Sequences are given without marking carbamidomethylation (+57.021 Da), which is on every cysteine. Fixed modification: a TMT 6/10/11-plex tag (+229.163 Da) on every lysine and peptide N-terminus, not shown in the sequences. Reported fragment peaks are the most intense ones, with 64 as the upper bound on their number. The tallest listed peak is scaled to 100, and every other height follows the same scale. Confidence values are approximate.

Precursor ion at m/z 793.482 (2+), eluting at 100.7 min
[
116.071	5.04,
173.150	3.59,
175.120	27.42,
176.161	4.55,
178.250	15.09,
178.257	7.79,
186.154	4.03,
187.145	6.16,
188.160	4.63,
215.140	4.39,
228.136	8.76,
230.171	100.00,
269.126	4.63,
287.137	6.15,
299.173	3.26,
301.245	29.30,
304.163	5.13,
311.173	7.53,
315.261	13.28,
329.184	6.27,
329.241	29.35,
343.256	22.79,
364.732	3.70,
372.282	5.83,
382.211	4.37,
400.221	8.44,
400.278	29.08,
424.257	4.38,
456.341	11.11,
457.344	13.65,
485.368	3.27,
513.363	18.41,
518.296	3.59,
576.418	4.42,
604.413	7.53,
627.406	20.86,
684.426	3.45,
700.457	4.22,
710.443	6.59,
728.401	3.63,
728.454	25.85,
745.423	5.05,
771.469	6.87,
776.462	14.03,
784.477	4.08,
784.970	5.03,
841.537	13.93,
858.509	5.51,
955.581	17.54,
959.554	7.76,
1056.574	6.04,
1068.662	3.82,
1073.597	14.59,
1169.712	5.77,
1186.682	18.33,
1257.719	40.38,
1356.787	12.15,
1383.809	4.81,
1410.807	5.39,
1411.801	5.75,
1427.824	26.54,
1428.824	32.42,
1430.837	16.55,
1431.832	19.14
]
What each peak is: 175.120 [y1] | 187.145 [internal TI-CO] | 215.140 [internal TI] | 228.136 [internal LN] | 230.171 [whole tag] | 287.137 [y2-NH3] | 299.173 [internal ALN] | 301.245 [a1] | 304.163 [y2] | 311.173 [internal LNT-H2O] | 329.184 [internal LNT] | 329.241 [b1] | 372.282 [a2] | 400.221 [y3-NH3] | 400.278 [b2] | 485.368 [a3] | 513.363 [b3] | 518.296 [y4] | 627.406 [b4] | 700.457 [a5] | 710.443 [b5-H2O] | 728.401 [y6-NH3] | 728.454 [b5] | 745.423 [y6] | 784.477 [parent-H2O^2+] | 784.970 [parent-NH3^2+] | 841.537 [b6] | 858.509 [y7] | 955.581 [b7] | 959.554 [y8] | 1056.574 [y9-NH3] | 1068.662 [b8] | 1073.597 [y9] | 1169.712 [b9] | 1186.682 [y10] | 1257.719 [y11]
Best match: VALNTINLTLER [high, 99%]
Mods: only the fixed ones
Share of listed intensity explained: 64%
Bonds covered: 11 of 11
Protein match: ABC transporter related (Dhaf_2548, B8FV66)
Protein positions: 18-29
Species: Desulfitobacterium hafniense
Precursor neutral mass: 1584.949 Da

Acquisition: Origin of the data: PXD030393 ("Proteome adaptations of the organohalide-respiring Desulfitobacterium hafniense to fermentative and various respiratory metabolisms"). Sample source (organism): Desulfitobacterium hafniense DCB-2. Recorded for this sample: strain: DCB-2; material: cells; extract: OFF-Gel peptide fraction; fraction: 07. Peptides were generated by digestion with trypsin. Acquisition: HCD on Orbitrap Fusion Lumos.